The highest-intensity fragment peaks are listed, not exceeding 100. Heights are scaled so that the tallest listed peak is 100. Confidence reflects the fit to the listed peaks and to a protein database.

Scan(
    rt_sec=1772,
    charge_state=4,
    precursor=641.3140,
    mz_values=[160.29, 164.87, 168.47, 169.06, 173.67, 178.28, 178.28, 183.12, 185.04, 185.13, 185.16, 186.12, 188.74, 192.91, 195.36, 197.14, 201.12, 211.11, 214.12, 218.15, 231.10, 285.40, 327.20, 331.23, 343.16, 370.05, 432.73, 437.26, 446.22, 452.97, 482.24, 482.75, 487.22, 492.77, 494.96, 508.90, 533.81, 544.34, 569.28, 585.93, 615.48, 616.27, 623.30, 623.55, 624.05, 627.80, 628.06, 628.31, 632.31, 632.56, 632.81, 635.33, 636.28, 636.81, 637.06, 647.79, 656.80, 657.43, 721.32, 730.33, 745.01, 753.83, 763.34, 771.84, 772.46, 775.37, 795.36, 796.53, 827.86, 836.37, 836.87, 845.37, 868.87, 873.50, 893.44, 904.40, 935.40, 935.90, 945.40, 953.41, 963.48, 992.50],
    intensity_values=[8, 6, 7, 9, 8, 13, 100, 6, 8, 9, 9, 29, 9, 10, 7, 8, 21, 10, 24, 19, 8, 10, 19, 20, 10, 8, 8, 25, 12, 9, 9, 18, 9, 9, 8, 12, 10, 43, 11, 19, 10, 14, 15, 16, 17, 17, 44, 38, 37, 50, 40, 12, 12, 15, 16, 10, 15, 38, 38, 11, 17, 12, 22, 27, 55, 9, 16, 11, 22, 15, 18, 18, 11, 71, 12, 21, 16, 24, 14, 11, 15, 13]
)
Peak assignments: 218.15 (y2 +AK), 331.23 (y3 +L), 544.34 (y5 +NV), 657.43 (y6 +L), 772.46 (y7 +D), 873.50 (y8 +T), 437.26 (y8²⁺), 945.40 (b9), 730.33 (b13²⁺), 845.37 (b15²⁺ +TE), 953.41 (b17²⁺ +TD), 201.12 (y2-NH3), 492.77 (y9-H2O²⁺), 169.06 (b2-H2O), 656.80 (b12-H2O²⁺), 721.32 (b13-H2O²⁺), 771.84 (b14-H2O²⁺), 836.37 (b15-H2O²⁺), 636.81 (precursor-H2O⁴⁺), 637.06 (precursor-NH3⁴⁺), 327.20 (int. LNV), 343.16 (int. DLN), 836.87 (b15-H2O²⁺ iso1)
Rank 1: EGNASPFQNKQEETETDLNVLAK (probable, 90%)
Theoretical neutral mass: 2561.2245 Da
Cleavages seen: 8 of 22
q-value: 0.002
Observed mass: 2561.227 Da

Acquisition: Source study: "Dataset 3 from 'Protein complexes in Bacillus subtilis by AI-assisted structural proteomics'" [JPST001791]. The sample originates from Bacillus subtilis subsp. subtilis str. 168. In-cell crosslinking mass spectrometry with the cleavable crosslinker DSSO was used to map protein-protein interactions in Bacillus subtilis. For this dataset the soluble proteome of crosslinked cells was separated by protein size exclusion chromatography into pools, each digested, with crosslinked peptides enriched and fractionated by cation exchange and peptide size exclusion chromatography before LC-MS; results were used to validate AlphaFold-Multimer models. Conditions of this sample: strain: 168; material: cells, soluble proteome; treatment: in-cell crosslinking with DSSO; extract: crosslinked peptides enriched by cation exchange and size exclusion chromatography. Digest: trypsin. The instrument used was Orbitrap Fusion Lumos.